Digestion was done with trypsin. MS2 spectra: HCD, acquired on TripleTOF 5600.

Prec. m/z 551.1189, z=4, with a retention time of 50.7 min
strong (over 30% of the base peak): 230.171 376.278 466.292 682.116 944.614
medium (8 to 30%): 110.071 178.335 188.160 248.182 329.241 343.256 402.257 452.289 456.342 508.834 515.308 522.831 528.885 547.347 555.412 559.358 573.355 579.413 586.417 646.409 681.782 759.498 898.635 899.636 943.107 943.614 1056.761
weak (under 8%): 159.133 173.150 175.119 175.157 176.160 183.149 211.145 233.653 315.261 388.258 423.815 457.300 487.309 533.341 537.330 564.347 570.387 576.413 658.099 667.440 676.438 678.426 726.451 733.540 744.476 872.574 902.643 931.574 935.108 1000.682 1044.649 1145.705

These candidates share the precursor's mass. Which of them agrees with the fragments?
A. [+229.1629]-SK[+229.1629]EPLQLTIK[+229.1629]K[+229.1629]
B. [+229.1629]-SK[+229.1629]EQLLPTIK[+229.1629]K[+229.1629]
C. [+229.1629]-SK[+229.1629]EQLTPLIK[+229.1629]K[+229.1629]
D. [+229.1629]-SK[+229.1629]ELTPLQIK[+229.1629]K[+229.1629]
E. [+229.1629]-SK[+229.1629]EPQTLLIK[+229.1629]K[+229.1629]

Answer: C, [+229.1629]-SK[+229.1629]EQLTPLIK[+229.1629]K[+229.1629].

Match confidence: firm
Assignments:
230.171: whole tag
376.278: y1
402.257: b3^2
423.815: y3^2
466.292: b4^2
522.831: b5^2
528.885: y5^2
564.347: b6-18^2
573.355: b6^2
579.413: y6^2
678.426: b8^2
726.451: b9-17^2
733.540: y2
931.574: b4
1044.649: b5
1056.761: y5
1145.705: b6